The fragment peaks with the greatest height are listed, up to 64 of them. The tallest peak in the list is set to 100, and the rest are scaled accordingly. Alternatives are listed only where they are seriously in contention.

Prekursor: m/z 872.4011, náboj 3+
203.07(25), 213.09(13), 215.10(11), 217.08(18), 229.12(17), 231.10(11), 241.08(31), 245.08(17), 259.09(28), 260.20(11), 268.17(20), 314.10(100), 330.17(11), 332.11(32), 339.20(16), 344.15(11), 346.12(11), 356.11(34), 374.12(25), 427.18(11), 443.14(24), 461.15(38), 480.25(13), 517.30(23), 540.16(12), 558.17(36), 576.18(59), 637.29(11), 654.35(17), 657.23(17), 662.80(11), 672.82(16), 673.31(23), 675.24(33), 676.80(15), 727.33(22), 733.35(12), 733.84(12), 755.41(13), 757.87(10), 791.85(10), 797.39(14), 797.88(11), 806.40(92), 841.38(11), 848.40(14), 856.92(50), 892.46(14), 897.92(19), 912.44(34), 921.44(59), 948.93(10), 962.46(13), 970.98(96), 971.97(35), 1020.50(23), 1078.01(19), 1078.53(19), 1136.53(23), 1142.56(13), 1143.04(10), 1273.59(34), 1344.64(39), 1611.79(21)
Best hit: DSEEDVVETPAVAHDEHTHQEIK
How sure: 0.99
Not ruled out: none close
Modifications: none
Molecular formula: C109H167N31O44
Calculated mass: 2614.1783 Da
Precursor error: +1.2 ppm
Share of listed intensity explained: 77%
Bonds covered: 17 of 22
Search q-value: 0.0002
Protein's organism: Rattus norvegicus
Peak labels: y2 at 260.20, y4 at 517.30, y5 at 654.35, y6 at 755.41, y7 at 892.46, y9 at 1136.53, y10 at 1273.59, y10(2+) at 637.29, y11 at 1344.64, y11(2+) at 672.82, y13(2+) at 757.87, y14 at 1611.79, y14(2+) at 806.40, y15(2+) at 856.92, y16(2+) at 921.44, y17(2+) at 970.98, y18(2+) at 1020.50, y19(2+) at 1078.01, y20(2+) at 1142.56, b2 at 203.07, b3 at 332.11, b4 at 461.15, b5 at 576.18, b6 at 675.24, y14-H2O(2+) at 797.39, y14-NH3(2+) at 797.88, y15-NH3(2+) at 848.40, y16-H2O(2+) at 912.44, y17-NH3(2+) at 962.46, b3-H2O at 314.10, b4-H2O at 443.14, b5-H2O at 558.17, b6-H2O at 657.23, SE internal at 217.08, VE internal at 229.12, EE-H2O internal at 241.08, EE internal at 259.09, PAVA internal at 339.20, EED-H2O internal at 356.11, EED internal at 374.12

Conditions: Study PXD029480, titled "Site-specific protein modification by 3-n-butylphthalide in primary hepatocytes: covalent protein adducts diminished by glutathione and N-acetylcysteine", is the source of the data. Source organism: Rattus norvegicus. Proteolysis: trypsin. Tandem mass spectra were obtained on Q Exactive HF-X.